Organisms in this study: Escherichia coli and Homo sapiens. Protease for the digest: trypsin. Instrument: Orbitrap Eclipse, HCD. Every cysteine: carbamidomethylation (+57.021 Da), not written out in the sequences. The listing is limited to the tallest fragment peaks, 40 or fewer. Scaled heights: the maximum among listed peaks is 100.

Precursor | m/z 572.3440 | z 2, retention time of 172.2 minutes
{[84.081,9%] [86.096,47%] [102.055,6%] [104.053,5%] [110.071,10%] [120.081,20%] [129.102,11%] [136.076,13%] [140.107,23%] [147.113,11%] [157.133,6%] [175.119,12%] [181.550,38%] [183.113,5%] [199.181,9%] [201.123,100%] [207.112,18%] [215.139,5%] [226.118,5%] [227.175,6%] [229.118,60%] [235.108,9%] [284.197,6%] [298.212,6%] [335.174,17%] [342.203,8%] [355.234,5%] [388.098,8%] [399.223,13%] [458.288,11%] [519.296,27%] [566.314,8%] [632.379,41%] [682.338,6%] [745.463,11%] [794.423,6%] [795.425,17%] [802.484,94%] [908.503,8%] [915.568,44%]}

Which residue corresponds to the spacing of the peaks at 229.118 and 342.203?
Peak-to-peak difference 113.085; matches leucine or isoleucine (L/I), residue mass 113.084.

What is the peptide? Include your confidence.
DLLGIIK[+56.0262]GMK (high)

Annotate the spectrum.
84.081: imm K-17
86.096: imm L/I
104.053: imm M
129.102: y1-18
147.113: y1
199.181: internal LL-28
201.123: a2
227.175: internal LL
229.118: b2
284.197: internal LLG
298.212: internal IK[+56.0262]
335.174: y3
342.203: b3
355.234: internal IK[+56.0262]G
399.223: b4
458.288: y8(2+)
519.296: y4
632.379: y5
745.463: y6
802.484: y7
915.568: y8